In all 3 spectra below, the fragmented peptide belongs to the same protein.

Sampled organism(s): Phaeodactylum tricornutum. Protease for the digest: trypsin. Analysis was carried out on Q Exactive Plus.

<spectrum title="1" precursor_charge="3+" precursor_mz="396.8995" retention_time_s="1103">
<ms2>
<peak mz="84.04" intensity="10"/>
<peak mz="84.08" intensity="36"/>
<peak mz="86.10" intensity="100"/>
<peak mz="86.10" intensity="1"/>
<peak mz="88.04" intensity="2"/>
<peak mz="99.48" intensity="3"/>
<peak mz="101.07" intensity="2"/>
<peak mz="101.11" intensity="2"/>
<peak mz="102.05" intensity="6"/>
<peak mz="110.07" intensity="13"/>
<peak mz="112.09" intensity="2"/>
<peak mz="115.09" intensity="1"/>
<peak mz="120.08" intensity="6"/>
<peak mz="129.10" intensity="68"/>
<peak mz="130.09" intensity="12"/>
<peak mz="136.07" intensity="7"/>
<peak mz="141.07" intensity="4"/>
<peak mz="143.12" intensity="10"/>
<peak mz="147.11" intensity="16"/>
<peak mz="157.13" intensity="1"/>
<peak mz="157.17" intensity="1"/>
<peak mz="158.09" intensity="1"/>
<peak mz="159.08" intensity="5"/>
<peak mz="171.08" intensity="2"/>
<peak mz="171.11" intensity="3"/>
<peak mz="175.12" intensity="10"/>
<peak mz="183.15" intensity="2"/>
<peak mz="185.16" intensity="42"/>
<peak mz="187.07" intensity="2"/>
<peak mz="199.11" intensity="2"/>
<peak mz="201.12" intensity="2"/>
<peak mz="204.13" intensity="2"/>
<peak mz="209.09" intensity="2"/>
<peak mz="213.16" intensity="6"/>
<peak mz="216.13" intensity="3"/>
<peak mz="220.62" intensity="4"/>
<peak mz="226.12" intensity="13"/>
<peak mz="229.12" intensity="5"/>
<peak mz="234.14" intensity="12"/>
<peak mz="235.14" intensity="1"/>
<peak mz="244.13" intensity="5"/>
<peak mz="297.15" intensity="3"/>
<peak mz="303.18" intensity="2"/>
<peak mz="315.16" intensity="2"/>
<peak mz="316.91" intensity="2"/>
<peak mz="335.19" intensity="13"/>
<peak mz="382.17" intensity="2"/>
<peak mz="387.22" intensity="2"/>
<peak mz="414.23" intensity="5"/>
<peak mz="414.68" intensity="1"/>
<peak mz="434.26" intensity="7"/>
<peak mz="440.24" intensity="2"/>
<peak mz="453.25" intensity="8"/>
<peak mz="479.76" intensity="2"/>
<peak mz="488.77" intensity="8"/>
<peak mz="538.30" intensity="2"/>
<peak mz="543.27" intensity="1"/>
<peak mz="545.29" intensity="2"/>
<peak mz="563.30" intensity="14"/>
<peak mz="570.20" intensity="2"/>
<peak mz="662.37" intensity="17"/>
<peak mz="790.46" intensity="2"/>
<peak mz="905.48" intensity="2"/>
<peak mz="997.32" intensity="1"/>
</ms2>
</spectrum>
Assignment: LVADKVEVTSK
Estimated probability: 0.99
Lower-ranked matches: none found
Ions assigned: y1 (147.11) | y2 (234.14) | y3 (335.19) | y4 (434.26) | y5 (563.30) | y6 (662.37) | y7 (790.46) | y8 (905.48) | y8++ (453.25) | y9++ (488.77) | y10++ (538.30) | b2 (213.16) | y1-H2O (129.10) | y1-NH3 (130.09) | y2-H2O (216.13) | y5-H2O (545.29) | y7-NH3++ (387.22) | y9-H2O++ (479.76) | a2 (185.16) | internal VA-CO (143.12) | internal AD-CO (159.08) | internal VA (171.11) | internal AD (187.07) | internal VT (201.12) | internal VE (229.12) | internal DK (244.13) | internal ADK (315.16) | internal VADK (414.23) | Imm-E-H2O (84.04) | Imm-K-NH3 (84.08) | Imm-L/I (86.10) | Imm-D (88.04) | Imm-K (101.11) | Imm-E (102.05)

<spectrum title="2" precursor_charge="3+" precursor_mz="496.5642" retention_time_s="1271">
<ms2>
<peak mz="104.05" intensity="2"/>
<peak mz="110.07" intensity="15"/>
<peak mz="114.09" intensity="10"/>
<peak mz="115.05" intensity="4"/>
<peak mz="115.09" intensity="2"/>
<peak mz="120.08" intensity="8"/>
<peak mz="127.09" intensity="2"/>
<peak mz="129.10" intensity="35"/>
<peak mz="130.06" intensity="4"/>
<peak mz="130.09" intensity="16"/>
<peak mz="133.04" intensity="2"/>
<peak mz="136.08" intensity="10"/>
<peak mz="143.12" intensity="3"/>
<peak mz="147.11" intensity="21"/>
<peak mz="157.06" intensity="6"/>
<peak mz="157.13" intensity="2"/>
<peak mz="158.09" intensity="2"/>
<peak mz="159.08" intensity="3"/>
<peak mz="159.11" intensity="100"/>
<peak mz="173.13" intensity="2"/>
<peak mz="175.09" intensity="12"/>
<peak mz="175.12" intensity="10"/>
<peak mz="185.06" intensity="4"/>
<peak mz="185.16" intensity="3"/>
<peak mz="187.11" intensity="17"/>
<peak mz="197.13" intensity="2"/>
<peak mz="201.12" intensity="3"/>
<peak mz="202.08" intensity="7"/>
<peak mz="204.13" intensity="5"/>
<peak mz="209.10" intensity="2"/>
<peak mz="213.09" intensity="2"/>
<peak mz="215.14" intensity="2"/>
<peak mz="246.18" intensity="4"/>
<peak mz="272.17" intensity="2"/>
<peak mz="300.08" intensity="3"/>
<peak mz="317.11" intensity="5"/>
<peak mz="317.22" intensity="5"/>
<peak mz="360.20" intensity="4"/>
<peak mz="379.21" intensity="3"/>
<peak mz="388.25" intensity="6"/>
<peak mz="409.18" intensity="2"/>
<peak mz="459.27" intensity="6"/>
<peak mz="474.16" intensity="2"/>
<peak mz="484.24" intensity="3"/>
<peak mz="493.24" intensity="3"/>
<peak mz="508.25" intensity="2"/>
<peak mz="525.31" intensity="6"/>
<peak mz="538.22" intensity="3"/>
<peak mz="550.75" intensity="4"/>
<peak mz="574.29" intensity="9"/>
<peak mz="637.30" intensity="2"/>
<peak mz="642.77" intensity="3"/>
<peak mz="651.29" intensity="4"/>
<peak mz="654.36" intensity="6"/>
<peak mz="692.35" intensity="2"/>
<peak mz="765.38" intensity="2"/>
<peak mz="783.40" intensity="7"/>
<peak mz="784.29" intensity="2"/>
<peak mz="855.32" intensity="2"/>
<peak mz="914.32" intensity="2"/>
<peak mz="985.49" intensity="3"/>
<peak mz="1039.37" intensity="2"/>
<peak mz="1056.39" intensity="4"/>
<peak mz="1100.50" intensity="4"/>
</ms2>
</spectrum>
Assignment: SVSNDW[+15.9949]EEHAAVK
Estimated probability: 0.90
Lower-ranked matches: none found
Ions assigned: y1 (147.11) | y2 (246.18) | y3 (317.22) | y3++ (159.11) | y4 (388.25) | y5 (525.31) | y6 (654.36) | y7 (783.40) | y8++ (493.24) | y9 (1100.50) | y9++ (550.75) | y11++ (651.29) | b2 (187.11) | y1-H2O (129.10) | y1-NH3 (130.09) | y7-H2O (765.38) | y8-H2O++ (484.24) | y11-NH3++ (642.77) | internal SN (202.08) | internal HA (209.10) | internal SND (317.11) | internal HAAV (379.21) | internal EHAA (409.18) | Imm-H (110.07)

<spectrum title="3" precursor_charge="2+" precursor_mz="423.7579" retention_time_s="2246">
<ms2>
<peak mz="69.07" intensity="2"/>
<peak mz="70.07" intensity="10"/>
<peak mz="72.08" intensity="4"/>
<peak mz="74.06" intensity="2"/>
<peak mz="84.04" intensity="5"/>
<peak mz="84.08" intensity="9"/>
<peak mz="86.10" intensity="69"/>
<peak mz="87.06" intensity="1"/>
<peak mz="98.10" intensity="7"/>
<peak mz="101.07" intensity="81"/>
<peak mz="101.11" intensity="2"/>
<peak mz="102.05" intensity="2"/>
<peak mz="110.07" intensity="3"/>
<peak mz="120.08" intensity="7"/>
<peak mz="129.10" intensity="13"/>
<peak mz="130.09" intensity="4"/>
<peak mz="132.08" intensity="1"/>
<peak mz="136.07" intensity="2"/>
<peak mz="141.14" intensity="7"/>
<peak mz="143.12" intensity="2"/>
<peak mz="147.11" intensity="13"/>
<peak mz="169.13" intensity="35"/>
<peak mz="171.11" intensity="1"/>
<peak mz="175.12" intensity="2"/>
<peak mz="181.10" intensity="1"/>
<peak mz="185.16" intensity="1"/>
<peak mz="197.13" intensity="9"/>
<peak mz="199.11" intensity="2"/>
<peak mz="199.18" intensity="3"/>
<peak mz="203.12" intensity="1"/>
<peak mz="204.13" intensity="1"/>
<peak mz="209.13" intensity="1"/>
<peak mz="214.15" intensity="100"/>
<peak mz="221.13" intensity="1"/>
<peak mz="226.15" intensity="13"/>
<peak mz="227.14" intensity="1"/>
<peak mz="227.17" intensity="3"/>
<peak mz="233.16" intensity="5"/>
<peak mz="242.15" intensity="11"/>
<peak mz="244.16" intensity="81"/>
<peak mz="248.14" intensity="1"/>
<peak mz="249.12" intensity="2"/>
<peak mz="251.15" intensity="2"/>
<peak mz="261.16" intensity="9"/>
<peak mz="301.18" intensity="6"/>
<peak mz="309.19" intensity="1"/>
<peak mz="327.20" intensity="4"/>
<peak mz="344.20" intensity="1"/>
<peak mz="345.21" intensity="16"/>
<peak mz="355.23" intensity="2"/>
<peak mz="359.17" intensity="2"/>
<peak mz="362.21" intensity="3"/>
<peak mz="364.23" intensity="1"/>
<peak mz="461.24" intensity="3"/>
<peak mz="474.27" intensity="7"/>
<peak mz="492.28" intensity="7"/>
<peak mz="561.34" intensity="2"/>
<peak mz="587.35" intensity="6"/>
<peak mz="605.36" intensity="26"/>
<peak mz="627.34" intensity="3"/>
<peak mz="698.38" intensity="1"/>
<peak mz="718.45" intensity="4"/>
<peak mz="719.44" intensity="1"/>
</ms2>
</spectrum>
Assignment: [+57.0215]-AILFTPK
Estimated probability: 0.90
Lower-ranked matches: none found
Ions assigned: y1 (147.11) | y2 (244.16) | y3 (345.21) | y4 (492.28) | y5 (605.36) | y6 (718.45) | b2 (242.15) | b3 (355.23) | y1-H2O (129.10) | y1-NH3 (130.09) | y2-H2O (226.15) | y2-NH3 (227.14) | y3-H2O (327.20) | y4-H2O (474.27) | y5-H2O (587.35) | a1 (101.07) | a2 (214.15) | internal TP-CO (171.11) | internal TP-H2O (181.10) | internal TP (199.11) | internal IL-CO (199.18) | internal FT-CO (221.13) | internal IL (227.17) | internal LF-CO (233.16) | internal FT (249.12) | internal LF (261.16) | internal LFT-H2O (344.20) | internal LFT (362.21) | Imm-P (70.07) | Imm-T (74.06) | Imm-K-NH3 (84.08) | Imm-L/I (86.10) | Imm-K (101.11) | Imm-F (120.08)

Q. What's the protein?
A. Heat shock protein 90 (Q5DK78).

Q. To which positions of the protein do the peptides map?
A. LVADKVEVTSK (108-118), SVSNDWEEHAAVK (267-279), AILFTPK (291-297).

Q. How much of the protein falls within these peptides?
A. Residues covered: 31; residues in the protein: 571; coverage: 5%.